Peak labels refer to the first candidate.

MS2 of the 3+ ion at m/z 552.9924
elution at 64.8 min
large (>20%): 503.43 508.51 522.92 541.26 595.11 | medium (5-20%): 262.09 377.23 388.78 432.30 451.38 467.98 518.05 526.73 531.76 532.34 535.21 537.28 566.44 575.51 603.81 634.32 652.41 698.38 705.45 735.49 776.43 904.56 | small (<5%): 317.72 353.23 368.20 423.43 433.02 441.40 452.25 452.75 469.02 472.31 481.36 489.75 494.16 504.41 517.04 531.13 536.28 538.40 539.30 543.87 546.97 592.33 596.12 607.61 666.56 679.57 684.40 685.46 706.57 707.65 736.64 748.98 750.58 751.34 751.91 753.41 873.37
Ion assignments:
  503.43 b7++
  522.92 b8-H2O++
  595.11 b10-H2O++
  575.51 b9++
  451.38 y1
  652.41 y4
  531.76 b8++
  776.43 b5
  705.45 b4
  634.32 y4-H2O
  388.78 b5++
  904.56 b6
  603.81 b10++
  566.44 b9-H2O++
  432.30 y6-H2O++
  377.23 y5++
  441.40 y6++
  452.75 b6++
  753.41 y5
  706.57 b4 isotope
  452.25 y1 isotope
  592.33 b3
Likeliest peptide: (tmtpro)-MVGIAQTGSGK(tmtpro)
Chance of being right: 0.99
Monoisotopic mass: 1655.9526 Da
Share of listed intensity explained: 47%
Bonds covered: 8 of 10
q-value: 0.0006
Specificity: one end was not made by the enzyme

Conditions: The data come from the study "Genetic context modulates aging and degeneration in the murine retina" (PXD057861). The sample comes from Mus musculus. Sample conditions: material: retina; mixed conditions: nine mouse strains at 4, 12 and 18 months, both sexes, plus pooled carrier channel. Proteolysis: trypsin. The mass spectrometer used was Orbitrap Eclipse, with CID as the fragmentation method. Fragments were measured at unit resolution, so match them within 0.5 m/z.